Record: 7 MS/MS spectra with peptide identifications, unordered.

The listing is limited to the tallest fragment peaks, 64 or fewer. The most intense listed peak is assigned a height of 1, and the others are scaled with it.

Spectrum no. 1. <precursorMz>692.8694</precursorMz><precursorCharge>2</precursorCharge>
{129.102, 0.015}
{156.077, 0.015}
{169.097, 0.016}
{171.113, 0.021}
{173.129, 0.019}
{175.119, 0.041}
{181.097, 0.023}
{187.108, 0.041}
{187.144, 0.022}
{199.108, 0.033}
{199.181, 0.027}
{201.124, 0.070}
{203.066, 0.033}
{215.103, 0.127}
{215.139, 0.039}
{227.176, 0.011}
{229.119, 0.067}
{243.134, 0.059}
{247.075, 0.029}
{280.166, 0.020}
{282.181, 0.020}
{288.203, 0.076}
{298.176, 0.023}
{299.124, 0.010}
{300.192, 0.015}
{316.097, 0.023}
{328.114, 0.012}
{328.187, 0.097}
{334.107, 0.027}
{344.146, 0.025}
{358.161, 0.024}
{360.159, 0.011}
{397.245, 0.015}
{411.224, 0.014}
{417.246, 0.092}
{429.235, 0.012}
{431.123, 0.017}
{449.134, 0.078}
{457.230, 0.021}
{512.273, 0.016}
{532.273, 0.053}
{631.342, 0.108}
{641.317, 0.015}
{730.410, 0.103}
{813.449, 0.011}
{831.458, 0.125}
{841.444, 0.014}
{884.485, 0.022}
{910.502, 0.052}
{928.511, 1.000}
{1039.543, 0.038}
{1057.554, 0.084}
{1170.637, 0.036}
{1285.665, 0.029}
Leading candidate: VDLEPTVVDEIR
How sure: 0.99
Mass error: -0.2 ppm
Order not fixed by the main ion series: none
Ions assigned:
{129.102, 0.015} <unknown>
{156.077, 0.015} <unknown>
{169.097, 0.016} <unknown>
{171.113, 0.021} <internal-PT-CO>
{173.129, 0.019} <internal-TV-CO>
{175.119, 0.041} <y(1)>
{181.097, 0.023} <internal-PT-H2O>
{187.108, 0.041} <a(2)>
{187.144, 0.022} <unknown>
{199.108, 0.033} <internal-PT>
{199.181, 0.027} <unknown>
{201.124, 0.070} <internal-TV>
{203.066, 0.033} <unknown>
{215.103, 0.127} <b(2)>
{215.139, 0.039} <internal-LE-CO>
{227.176, 0.011} <unknown>
{229.119, 0.067} <internal-DL>
{243.134, 0.059} <internal-LE>
{247.075, 0.029} <unknown>
{280.166, 0.020} <internal-PTV-H2O>
{282.181, 0.020} <unknown>
{288.203, 0.076} <y(2)>
{298.176, 0.023} <internal-PTV>
{299.124, 0.010} <unknown>
{300.192, 0.015} <a(3)>
{316.097, 0.023} <unknown>
{328.114, 0.012} <unknown>
{328.187, 0.097} <b(3)>
{334.107, 0.027} <unknown>
{344.146, 0.025} <internal-VDE>
{358.161, 0.024} <internal-DLE>
{360.159, 0.011} <unknown>
{397.245, 0.015} <internal-PTVV>
{411.224, 0.014} <unknown>
{417.246, 0.092} <y(3)>
{429.235, 0.012} <a(4)>
{431.123, 0.017} <unknown>
{449.134, 0.078} <unknown>
{457.230, 0.021} <b(4)>
{512.273, 0.016} <internal-PTVVD>
{532.273, 0.053} <y(4)>
{631.342, 0.108} <y(5)>
{641.317, 0.015} <internal-PTVVDE>
{730.410, 0.103} <y(6)>
{813.449, 0.011} <y(7)-H2O>
{831.458, 0.125} <y(7)>
{841.444, 0.014} <unknown>
{884.485, 0.022} <unknown>
{910.502, 0.052} <y(8)-H2O>
{928.511, 1.000} <y(8)>
{1039.543, 0.038} <y(9)-H2O>
{1057.554, 0.084} <y(9)>
{1170.637, 0.036} <y(10)>
{1285.665, 0.029} <y(11)>

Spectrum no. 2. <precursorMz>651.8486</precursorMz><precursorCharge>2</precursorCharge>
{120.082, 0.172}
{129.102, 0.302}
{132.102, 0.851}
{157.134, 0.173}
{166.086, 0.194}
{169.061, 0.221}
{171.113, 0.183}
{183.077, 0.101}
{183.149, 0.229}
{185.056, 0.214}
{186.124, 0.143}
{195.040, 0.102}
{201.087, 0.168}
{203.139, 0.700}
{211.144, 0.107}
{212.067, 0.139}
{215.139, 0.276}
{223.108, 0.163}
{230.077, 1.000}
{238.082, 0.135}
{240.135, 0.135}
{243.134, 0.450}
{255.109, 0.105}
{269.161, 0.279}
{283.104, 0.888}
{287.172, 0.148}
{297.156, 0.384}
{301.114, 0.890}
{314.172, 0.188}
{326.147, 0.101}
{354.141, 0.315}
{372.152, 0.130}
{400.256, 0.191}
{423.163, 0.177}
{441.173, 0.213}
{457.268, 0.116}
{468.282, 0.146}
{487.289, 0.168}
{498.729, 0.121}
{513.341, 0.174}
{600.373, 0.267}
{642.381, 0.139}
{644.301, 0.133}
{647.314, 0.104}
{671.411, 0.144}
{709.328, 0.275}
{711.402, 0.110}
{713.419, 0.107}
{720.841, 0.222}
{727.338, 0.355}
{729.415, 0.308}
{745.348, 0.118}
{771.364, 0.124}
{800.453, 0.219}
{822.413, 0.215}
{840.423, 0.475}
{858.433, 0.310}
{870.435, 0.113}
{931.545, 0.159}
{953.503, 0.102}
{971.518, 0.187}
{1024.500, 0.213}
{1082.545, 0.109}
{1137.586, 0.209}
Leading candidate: EGNASGKTLLEAL
How sure: 0.99
Mass error: -0.0 ppm
Protein match: Elongation factor 1-alpha (eef-1A.1, P53013)
Order not fixed by the main ion series: E1-N3, S5-K7
Ions assigned:
{120.082, 0.172} <unknown>
{129.102, 0.302} <unknown>
{132.102, 0.851} <y(1)>
{157.134, 0.173} <unknown>
{166.086, 0.194} <unknown>
{169.061, 0.221} <b(2)-H2O>
{171.113, 0.183} <unknown>
{183.077, 0.101} <internal-EA-H2O>
{183.149, 0.229} <unknown>
{185.056, 0.214} <unknown>
{186.124, 0.143} <internal-GK>
{195.040, 0.102} <unknown>
{201.087, 0.168} <internal-EA>
{203.139, 0.700} <y(2)>
{211.144, 0.107} <unknown>
{212.067, 0.139} <unknown>
{215.139, 0.276} <internal-TL>
{223.108, 0.163} <unknown>
{230.077, 1.000} <unknown>
{238.082, 0.135} <unknown>
{240.135, 0.135} <unknown>
{243.134, 0.450} <internal-LE>
{255.109, 0.105} <unknown>
{269.161, 0.279} <internal-GKT-H2O>
{283.104, 0.888} <b(3)-H2O>
{287.172, 0.148} <internal-GKT>
{297.156, 0.384} <unknown>
{301.114, 0.890} <b(3)>
{314.172, 0.188} <y(3)-H2O>
{326.147, 0.101} <unknown>
{354.141, 0.315} <b(4)-H2O>
{372.152, 0.130} <b(4)>
{400.256, 0.191} <internal-GKTL>
{423.163, 0.177} <unknown>
{441.173, 0.213} <b(5)-H2O>
{457.268, 0.116} <y(9)-H2O^2>
{468.282, 0.146} <unknown>
{487.289, 0.168} <unknown>
{498.729, 0.121} <unknown>
{513.341, 0.174} <unknown>
{600.373, 0.267} <unknown>
{642.381, 0.139} <unknown>
{644.301, 0.133} <b(7)>
{647.314, 0.104} <unknown>
{671.411, 0.144} <unknown>
{709.328, 0.275} <unknown>
{711.402, 0.110} <unknown>
{713.419, 0.107} <unknown>
{720.841, 0.222} <unknown>
{727.338, 0.355} <b(8)-H2O>
{729.415, 0.308} <unknown>
{745.348, 0.118} <b(8)>
{771.364, 0.124} <unknown>
{800.453, 0.219} <unknown>
{822.413, 0.215} <unknown>
{840.423, 0.475} <b(9)-H2O>
{858.433, 0.310} <b(9)>
{870.435, 0.113} <unknown>
{931.545, 0.159} <y(9)>
{953.503, 0.102} <b(10)-H2O>
{971.518, 0.187} <b(10)>
{1024.500, 0.213} <unknown>
{1082.545, 0.109} <b(11)-H2O>
{1137.586, 0.209} <unknown>

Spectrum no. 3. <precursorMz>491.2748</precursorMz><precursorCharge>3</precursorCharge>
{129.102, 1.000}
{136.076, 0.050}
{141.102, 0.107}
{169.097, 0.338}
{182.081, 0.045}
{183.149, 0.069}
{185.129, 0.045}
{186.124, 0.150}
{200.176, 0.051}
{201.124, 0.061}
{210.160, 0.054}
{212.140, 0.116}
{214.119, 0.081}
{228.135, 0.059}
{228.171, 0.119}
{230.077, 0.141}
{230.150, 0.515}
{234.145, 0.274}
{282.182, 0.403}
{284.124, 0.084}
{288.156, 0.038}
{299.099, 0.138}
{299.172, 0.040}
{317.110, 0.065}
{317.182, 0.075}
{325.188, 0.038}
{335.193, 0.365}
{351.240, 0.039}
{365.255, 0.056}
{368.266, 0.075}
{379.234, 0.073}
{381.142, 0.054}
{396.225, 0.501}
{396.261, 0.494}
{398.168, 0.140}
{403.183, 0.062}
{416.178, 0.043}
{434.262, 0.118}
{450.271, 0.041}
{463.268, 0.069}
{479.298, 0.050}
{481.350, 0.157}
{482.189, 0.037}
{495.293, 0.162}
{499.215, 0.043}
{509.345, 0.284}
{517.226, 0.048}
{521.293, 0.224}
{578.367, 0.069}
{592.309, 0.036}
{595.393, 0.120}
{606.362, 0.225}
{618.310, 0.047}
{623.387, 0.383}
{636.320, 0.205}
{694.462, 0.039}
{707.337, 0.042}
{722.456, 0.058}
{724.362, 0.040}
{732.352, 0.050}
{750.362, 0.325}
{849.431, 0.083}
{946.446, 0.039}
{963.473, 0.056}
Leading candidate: KVPAINVNDSVTKS
How sure: 0.99
Mass error: -1.1 ppm
Protein match: Adenosylhomocysteinase (ahcy-1, P27604)
Order not fixed by the main ion series: K1-V2, P3-A4, K13-S14
Ions assigned:
{129.102, 1.000} <unknown>
{136.076, 0.050} <unknown>
{141.102, 0.107} <unknown>
{169.097, 0.338} <unknown>
{182.081, 0.045} <unknown>
{183.149, 0.069} <unknown>
{185.129, 0.045} <unknown>
{186.124, 0.150} <unknown>
{200.176, 0.051} <a(2)>
{201.124, 0.061} <unknown>
{210.160, 0.054} <b(2)-H2O>
{212.140, 0.116} <unknown>
{214.119, 0.081} <unknown>
{228.135, 0.059} <unknown>
{228.171, 0.119} <b(2)>
{230.077, 0.141} <unknown>
{230.150, 0.515} <unknown>
{234.145, 0.274} <y(2)>
{282.182, 0.403} <internal-PAI>
{284.124, 0.084} <unknown>
{288.156, 0.038} <internal-SVT>
{299.099, 0.138} <internal-NDS-H2O>
{299.172, 0.040} <internal-AIN>
{317.110, 0.065} <internal-NDS>
{317.182, 0.075} <y(3)-H2O>
{325.188, 0.038} <unknown>
{335.193, 0.365} <y(3)>
{351.240, 0.039} <unknown>
{365.255, 0.056} <unknown>
{368.266, 0.075} <a(4)>
{379.234, 0.073} <b(4)-NH3>
{381.142, 0.054} <unknown>
{396.225, 0.501} <internal-PAIN>
{396.261, 0.494} <b(4)>
{398.168, 0.140} <unknown>
{403.183, 0.062} <internal-DSVT>
{416.178, 0.043} <internal-VNDS>
{434.262, 0.118} <y(4)>
{450.271, 0.041} <unknown>
{463.268, 0.069} <unknown>
{479.298, 0.050} <unknown>
{481.350, 0.157} <a(5)>
{482.189, 0.037} <unknown>
{495.293, 0.162} <internal-PAINV>
{499.215, 0.043} <unknown>
{509.345, 0.284} <b(5)>
{517.226, 0.048} <unknown>
{521.293, 0.224} <y(5)>
{578.367, 0.069} <unknown>
{592.309, 0.036} <unknown>
{595.393, 0.120} <a(6)>
{606.362, 0.225} <b(6)-NH3>
{618.310, 0.047} <y(6)-H2O>
{623.387, 0.383} <b(6)>
{636.320, 0.205} <y(6)>
{694.462, 0.039} <a(7)>
{707.337, 0.042} <unknown>
{722.456, 0.058} <b(7)>
{724.362, 0.040} <unknown>
{732.352, 0.050} <y(7)-H2O>
{750.362, 0.325} <y(7)>
{849.431, 0.083} <y(8)>
{946.446, 0.039} <y(9)-NH3>
{963.473, 0.056} <y(9)>

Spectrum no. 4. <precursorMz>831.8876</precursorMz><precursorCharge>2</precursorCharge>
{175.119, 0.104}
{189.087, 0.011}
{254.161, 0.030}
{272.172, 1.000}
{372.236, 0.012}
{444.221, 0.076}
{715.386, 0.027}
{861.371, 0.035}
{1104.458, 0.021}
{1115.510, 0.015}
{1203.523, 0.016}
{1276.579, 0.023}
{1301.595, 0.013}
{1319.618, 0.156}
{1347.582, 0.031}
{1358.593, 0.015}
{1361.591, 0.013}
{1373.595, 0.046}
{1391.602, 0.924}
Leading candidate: STVGGESGSADTARDPR
How sure: 0.90
Mass error: +0.1 ppm
Protein match: Peroxisomal catalase 1 (ctl-2, Q27487)
Order not fixed by the main ion series: S1-T2, V3-D11, T12-R14
Ions assigned:
{175.119, 0.104} <y(1)>
{189.087, 0.011} <b(2)>
{254.161, 0.030} <y(2)-H2O>
{272.172, 1.000} <y(2)>
{372.236, 0.012} <unknown>
{444.221, 0.076} <internal-DTAR>
{715.386, 0.027} <y(6)>
{861.371, 0.035} <unknown>
{1104.458, 0.021} <unknown>
{1115.510, 0.015} <y(11)-NH3>
{1203.523, 0.016} <unknown>
{1276.579, 0.023} <b(14)>
{1301.595, 0.013} <unknown>
{1319.618, 0.156} <unknown>
{1347.582, 0.031} <unknown>
{1358.593, 0.015} <y(14)-NH3>
{1361.591, 0.013} <unknown>
{1373.595, 0.046} <b(15)-H2O>
{1391.602, 0.924} <b(15)>

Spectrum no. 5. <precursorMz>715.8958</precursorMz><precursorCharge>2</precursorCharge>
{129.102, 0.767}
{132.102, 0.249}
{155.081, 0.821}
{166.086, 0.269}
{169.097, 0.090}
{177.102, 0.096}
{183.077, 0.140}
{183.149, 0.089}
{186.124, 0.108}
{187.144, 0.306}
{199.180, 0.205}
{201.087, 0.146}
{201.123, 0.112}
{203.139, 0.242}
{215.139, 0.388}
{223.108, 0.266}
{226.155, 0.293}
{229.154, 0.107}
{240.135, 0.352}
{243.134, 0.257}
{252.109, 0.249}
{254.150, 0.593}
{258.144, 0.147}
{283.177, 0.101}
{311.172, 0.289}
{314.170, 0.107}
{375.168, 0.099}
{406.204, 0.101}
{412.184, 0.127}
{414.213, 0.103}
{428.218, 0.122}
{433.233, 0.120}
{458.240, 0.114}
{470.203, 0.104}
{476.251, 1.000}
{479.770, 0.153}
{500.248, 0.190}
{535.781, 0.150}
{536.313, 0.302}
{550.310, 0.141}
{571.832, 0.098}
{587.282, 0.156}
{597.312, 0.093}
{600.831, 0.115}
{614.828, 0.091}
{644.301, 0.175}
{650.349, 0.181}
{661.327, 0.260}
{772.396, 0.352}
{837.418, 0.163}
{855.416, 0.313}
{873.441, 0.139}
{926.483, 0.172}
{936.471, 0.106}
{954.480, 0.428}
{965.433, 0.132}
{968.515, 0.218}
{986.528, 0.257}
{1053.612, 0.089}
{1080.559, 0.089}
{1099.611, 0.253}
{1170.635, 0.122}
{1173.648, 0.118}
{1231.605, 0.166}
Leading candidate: KEGNASGKTLLEAL
How sure: 0.99
Mass error: -0.4 ppm
Protein match: Elongation factor 1-alpha (eef-1A.1, P53013)
Order not fixed by the main ion series: K1-E2, G3-A5
Ions assigned:
{129.102, 0.767} <unknown>
{132.102, 0.249} <y(1)>
{155.081, 0.821} <unknown>
{166.086, 0.269} <unknown>
{169.097, 0.090} <unknown>
{177.102, 0.096} <unknown>
{183.077, 0.140} <unknown>
{183.149, 0.089} <unknown>
{186.124, 0.108} <unknown>
{187.144, 0.306} <unknown>
{199.180, 0.205} <unknown>
{201.087, 0.146} <unknown>
{201.123, 0.112} <unknown>
{203.139, 0.242} <y(2)>
{215.139, 0.388} <unknown>
{223.108, 0.266} <unknown>
{226.155, 0.293} <unknown>
{229.154, 0.107} <unknown>
{240.135, 0.352} <b(2)-H2O>
{243.134, 0.257} <unknown>
{252.109, 0.249} <unknown>
{254.150, 0.593} <unknown>
{258.144, 0.147} <b(2)>
{283.177, 0.101} <unknown>
{311.172, 0.289} <unknown>
{314.170, 0.107} <y(3)-H2O>
{375.168, 0.099} <unknown>
{406.204, 0.101} <unknown>
{412.184, 0.127} <b(4)-NH3>
{414.213, 0.103} <unknown>
{428.218, 0.122} <b(9)-H2O^2>
{433.233, 0.120} <unknown>
{458.240, 0.114} <unknown>
{470.203, 0.104} <unknown>
{476.251, 1.000} <unknown>
{479.770, 0.153} <unknown>
{500.248, 0.190} <b(5)>
{535.781, 0.150} <unknown>
{536.313, 0.302} <unknown>
{550.310, 0.141} <b(11)^2>
{571.832, 0.098} <unknown>
{587.282, 0.156} <b(6)>
{597.312, 0.093} <unknown>
{600.831, 0.115} <unknown>
{614.828, 0.091} <b(12)^2>
{644.301, 0.175} <b(7)>
{650.349, 0.181} <b(13)^2>
{661.327, 0.260} <unknown>
{772.396, 0.352} <b(8)>
{837.418, 0.163} <unknown>
{855.416, 0.313} <unknown>
{873.441, 0.139} <b(9)>
{926.483, 0.172} <unknown>
{936.471, 0.106} <unknown>
{954.480, 0.428} <unknown>
{965.433, 0.132} <unknown>
{968.515, 0.218} <b(10)-H2O>
{986.528, 0.257} <b(10)>
{1053.612, 0.089} <unknown>
{1080.559, 0.089} <unknown>
{1099.611, 0.253} <b(11)>
{1170.635, 0.122} <unknown>
{1173.648, 0.118} <y(12)>
{1231.605, 0.166} <unknown>

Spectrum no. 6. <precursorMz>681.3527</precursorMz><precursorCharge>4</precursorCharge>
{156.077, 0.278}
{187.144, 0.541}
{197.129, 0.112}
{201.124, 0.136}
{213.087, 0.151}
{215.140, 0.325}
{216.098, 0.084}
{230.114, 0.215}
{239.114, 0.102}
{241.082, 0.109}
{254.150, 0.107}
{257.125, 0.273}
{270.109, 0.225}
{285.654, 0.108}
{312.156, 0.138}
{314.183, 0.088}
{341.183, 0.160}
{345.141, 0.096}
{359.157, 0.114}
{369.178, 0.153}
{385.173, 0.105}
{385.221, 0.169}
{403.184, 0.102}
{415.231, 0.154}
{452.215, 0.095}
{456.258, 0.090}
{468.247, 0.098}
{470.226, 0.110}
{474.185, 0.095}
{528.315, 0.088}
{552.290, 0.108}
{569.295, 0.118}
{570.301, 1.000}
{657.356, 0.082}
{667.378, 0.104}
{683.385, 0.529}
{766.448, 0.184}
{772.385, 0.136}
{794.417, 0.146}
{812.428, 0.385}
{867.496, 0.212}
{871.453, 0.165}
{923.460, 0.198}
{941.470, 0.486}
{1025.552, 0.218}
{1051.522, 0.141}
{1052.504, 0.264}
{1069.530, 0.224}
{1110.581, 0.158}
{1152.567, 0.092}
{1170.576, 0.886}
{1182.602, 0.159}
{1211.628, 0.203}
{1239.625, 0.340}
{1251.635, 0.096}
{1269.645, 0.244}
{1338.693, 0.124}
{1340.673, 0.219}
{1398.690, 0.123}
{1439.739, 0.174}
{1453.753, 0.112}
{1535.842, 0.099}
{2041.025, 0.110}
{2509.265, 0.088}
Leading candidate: ITGPDVVKAVTNEEVTQEELGGAKTH
How sure: 0.99
Mass error: -0.2 ppm
Protein match: Propionyl-CoA carboxylase beta chain, mitochondrial (pccb-1, Q20676)
Order not fixed by the main ion series: I1-T2, G3-V7, K8-E13
Ions assigned:
{156.077, 0.278} <y(1)>
{187.144, 0.541} <a(2)>
{197.129, 0.112} <b(2)-H2O>
{201.124, 0.136} <internal-VT>
{213.087, 0.151} <internal-PD>
{215.140, 0.325} <b(2)>
{216.098, 0.084} <internal-TN>
{230.114, 0.215} <internal-TQ>
{239.114, 0.102} <y(2)-H2O>
{241.082, 0.109} <unknown>
{254.150, 0.107} <b(3)-H2O>
{257.125, 0.273} <y(2)>
{270.109, 0.225} <internal-GPD>
{285.654, 0.108} <y(6)^2>
{312.156, 0.138} <internal-PDV>
{314.183, 0.088} <internal-GGAK>
{341.183, 0.160} <unknown>
{345.141, 0.096} <internal-TNE>
{359.157, 0.114} <internal-TQE>
{369.178, 0.153} <internal-GPDV>
{385.173, 0.105} <unknown>
{385.221, 0.169} <y(3)>
{403.184, 0.102} <unknown>
{415.231, 0.154} <unknown>
{452.215, 0.095} <unknown>
{456.258, 0.090} <y(4)>
{468.247, 0.098} <unknown>
{470.226, 0.110} <unknown>
{474.185, 0.095} <internal-TNEE>
{528.315, 0.088} <unknown>
{552.290, 0.108} <y(6)-H2O>
{569.295, 0.118} <unknown>
{570.301, 1.000} <y(6)>
{657.356, 0.082} <unknown>
{667.378, 0.104} <unknown>
{683.385, 0.529} <y(7)>
{766.448, 0.184} <unknown>
{772.385, 0.136} <unknown>
{794.417, 0.146} <y(8)-H2O>
{812.428, 0.385} <y(8)>
{867.496, 0.212} <unknown>
{871.453, 0.165} <unknown>
{923.460, 0.198} <y(9)-H2O>
{941.470, 0.486} <y(9)>
{1025.552, 0.218} <unknown>
{1051.522, 0.141} <y(10)-H2O>
{1052.504, 0.264} <y(10)-NH3>
{1069.530, 0.224} <y(10)>
{1110.581, 0.158} <unknown>
{1152.567, 0.092} <y(11)-H2O>
{1170.576, 0.886} <y(11)>
{1182.602, 0.159} <unknown>
{1211.628, 0.203} <unknown>
{1239.625, 0.340} <unknown>
{1251.635, 0.096} <y(12)-H2O>
{1269.645, 0.244} <y(12)>
{1338.693, 0.124} <unknown>
{1340.673, 0.219} <unknown>
{1398.690, 0.123} <y(13)>
{1439.739, 0.174} <unknown>
{1453.753, 0.112} <b(14)>
{1535.842, 0.099} <unknown>
{2041.025, 0.110} <y(19)>
{2509.265, 0.088} <unknown>

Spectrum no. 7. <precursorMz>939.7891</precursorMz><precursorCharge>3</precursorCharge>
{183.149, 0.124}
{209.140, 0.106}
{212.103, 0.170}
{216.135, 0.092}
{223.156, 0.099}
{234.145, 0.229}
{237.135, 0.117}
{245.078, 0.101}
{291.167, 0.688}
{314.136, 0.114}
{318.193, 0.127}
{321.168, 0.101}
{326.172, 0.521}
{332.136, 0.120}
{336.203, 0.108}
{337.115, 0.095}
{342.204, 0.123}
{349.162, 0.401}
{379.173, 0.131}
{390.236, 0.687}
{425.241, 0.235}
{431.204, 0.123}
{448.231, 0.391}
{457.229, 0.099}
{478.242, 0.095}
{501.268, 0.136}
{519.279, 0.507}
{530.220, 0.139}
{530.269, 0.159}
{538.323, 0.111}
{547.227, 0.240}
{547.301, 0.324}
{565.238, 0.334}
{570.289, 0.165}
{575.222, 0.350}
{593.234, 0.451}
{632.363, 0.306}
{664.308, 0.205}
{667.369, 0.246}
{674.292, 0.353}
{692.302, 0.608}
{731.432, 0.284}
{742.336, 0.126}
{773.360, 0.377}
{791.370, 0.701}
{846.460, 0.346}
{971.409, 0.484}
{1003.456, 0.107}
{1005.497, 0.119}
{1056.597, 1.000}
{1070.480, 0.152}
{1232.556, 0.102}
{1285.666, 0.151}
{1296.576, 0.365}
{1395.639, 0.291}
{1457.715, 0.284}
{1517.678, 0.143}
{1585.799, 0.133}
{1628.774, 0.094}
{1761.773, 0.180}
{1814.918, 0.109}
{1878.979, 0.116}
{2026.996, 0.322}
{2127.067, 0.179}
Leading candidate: EDPNHVVPDTGAKGDNDPIDVIEVGSK
How sure: 0.99
Mass error: -0.3 ppm
Protein match: Inorganic pyrophosphatase 1 (pyp-1, Q18680)
Order not fixed by the main ion series: E1-D2, P3-H5, P8-D9, T10-A12, G14-D15, N16-D17, P18-I19, S26-K27
Ions assigned:
{183.149, 0.124} <unknown>
{209.140, 0.106} <internal-HV-CO>
{212.103, 0.170} <internal-PN>
{216.135, 0.092} <y(2)-H2O>
{223.156, 0.099} <unknown>
{234.145, 0.229} <y(2)>
{237.135, 0.117} <internal-HV>
{245.078, 0.101} <b(2)>
{291.167, 0.688} <y(3)>
{314.136, 0.114} <a(3)>
{318.193, 0.127} <unknown>
{321.168, 0.101} <unknown>
{326.172, 0.521} <internal-DPI>
{332.136, 0.120} <unknown>
{336.203, 0.108} <internal-HVV>
{337.115, 0.095} <unknown>
{342.204, 0.123} <internal-VIE>
{349.162, 0.401} <internal-PNH>
{379.173, 0.131} <unknown>
{390.236, 0.687} <y(4)>
{425.241, 0.235} <internal-PIDV>
{431.204, 0.123} <unknown>
{448.231, 0.391} <internal-PNHV>
{457.229, 0.099} <internal-DVIE>
{478.242, 0.095} <unknown>
{501.268, 0.136} <y(5)-H2O>
{519.279, 0.507} <y(5)>
{530.220, 0.139} <unknown>
{530.269, 0.159} <unknown>
{538.323, 0.111} <internal-PIDVI>
{547.227, 0.240} <unknown>
{547.301, 0.324} <internal-PNHVV>
{565.238, 0.334} <a(5)>
{570.289, 0.165} <internal-PDTGAK>
{575.222, 0.350} <b(5)-H2O>
{593.234, 0.451} <b(5)>
{632.363, 0.306} <y(6)>
{664.308, 0.205} <a(6)>
{667.369, 0.246} <internal-PIDVIE>
{674.292, 0.353} <b(6)-H2O>
{692.302, 0.608} <b(6)>
{731.432, 0.284} <y(7)>
{742.336, 0.126} <unknown>
{773.360, 0.377} <b(7)-H2O>
{791.370, 0.701} <b(7)>
{846.460, 0.346} <y(8)>
{971.409, 0.484} <unknown>
{1003.456, 0.107} <b(9)>
{1005.497, 0.119} <y(20)-NH3^2>
{1056.597, 1.000} <y(10)>
{1070.480, 0.152} <unknown>
{1232.556, 0.102} <b(12)>
{1285.666, 0.151} <y(12)>
{1296.576, 0.365} <unknown>
{1395.639, 0.291} <unknown>
{1457.715, 0.284} <y(14)>
{1517.678, 0.143} <unknown>
{1585.799, 0.133} <y(15)>
{1628.774, 0.094} <unknown>
{1761.773, 0.180} <b(17)>
{1814.918, 0.109} <y(18)>
{1878.979, 0.116} <unknown>
{2026.996, 0.322} <y(20)>
{2127.067, 0.179} <unknown>

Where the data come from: The material is from Caenorhabditis elegans. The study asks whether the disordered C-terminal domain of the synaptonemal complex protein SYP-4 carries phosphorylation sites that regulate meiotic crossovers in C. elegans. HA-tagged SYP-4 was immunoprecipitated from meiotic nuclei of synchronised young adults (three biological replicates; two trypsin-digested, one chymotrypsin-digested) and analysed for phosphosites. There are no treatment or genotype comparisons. Proteins were subjected to digestion with chymotrypsin.